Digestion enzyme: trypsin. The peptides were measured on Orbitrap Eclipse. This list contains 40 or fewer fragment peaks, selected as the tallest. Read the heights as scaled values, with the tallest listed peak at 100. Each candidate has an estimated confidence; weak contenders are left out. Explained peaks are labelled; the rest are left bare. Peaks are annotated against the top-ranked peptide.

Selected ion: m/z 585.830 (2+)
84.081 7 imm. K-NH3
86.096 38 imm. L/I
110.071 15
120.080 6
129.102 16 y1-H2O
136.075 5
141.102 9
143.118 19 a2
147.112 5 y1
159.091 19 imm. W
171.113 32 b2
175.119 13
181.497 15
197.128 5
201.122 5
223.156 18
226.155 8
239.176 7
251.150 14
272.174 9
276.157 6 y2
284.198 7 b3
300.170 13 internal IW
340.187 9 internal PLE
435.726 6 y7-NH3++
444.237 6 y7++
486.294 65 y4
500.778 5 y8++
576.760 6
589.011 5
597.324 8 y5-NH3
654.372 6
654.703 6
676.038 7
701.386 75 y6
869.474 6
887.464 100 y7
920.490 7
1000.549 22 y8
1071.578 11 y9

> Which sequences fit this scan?
1. VAIWSQPLEK, 99%

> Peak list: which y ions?
y1, y2, y4, y6, y7, y8 and y9.